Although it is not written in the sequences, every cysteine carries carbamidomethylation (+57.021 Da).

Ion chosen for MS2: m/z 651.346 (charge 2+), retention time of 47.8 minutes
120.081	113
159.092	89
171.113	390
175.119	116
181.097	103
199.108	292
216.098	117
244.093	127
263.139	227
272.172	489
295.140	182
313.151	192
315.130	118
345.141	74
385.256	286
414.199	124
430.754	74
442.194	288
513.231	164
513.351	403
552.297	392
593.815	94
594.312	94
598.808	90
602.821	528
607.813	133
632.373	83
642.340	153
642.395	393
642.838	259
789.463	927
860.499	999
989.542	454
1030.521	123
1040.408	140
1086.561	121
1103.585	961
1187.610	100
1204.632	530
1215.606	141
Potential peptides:
#1 PTNEAFEKLPR (confidence 0.99)
Modified residues: none
Molecular formula: C58H92N16O18
Monoisotopic mass: 1300.6776 Da
Cleavages seen: 10 of 10
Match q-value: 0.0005
From protein: Periostin (POSTN, Q15063)
Protein's organism: Homo sapiens
Observed mass: 1300.677 Da
Specificity: one end was not made by the enzyme
Residues the ladder does not order: none
Annotated peaks:
120.081	113 [immonium F]
159.092	89 [?]
171.113	390 [a2]
175.119	116 [y1]
181.097	103 [b2-H2O]
199.108	292 [b2]
216.098	117 [internal TN]
244.093	127 [internal NE]
263.139	227 [?]
272.172	489 [y2]
295.140	182 [b3-H2O]
313.151	192 [b3]
315.130	118 [internal NEA]
345.141	74 [internal TNE]
385.256	286 [y3]
414.199	124 [a4]
430.754	74 [y7^2+]
442.194	288 [b4]
513.231	164 [b5]
513.351	403 [y4]
552.297	392 [y9^2+]
593.815	94 [y10-H2O^2+]
594.312	94 [y10-NH3^2+]
598.808	90 [?]
602.821	528 [y10^2+]
607.813	133 [?]
632.373	83 [?]
642.340	153 [p-H2O^2+]
642.395	393 [y5]
642.838	259 [p-NH3^2+]
789.463	927 [y6]
860.499	999 [y7]
989.542	454 [y8]
1030.521	123 [b9]
1040.408	140 [?]
1086.561	121 [y9-NH3]
1103.585	961 [y9]
1187.610	100 [y10-NH3]
1204.632	530 [y10]
1215.606	141 [?]

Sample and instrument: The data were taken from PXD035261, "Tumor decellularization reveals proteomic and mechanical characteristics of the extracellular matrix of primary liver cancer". The sample is from Homo sapiens. Protease for the digest: trypsin. Instrument and fragmentation method: Orbitrap Fusion Lumos, HCD.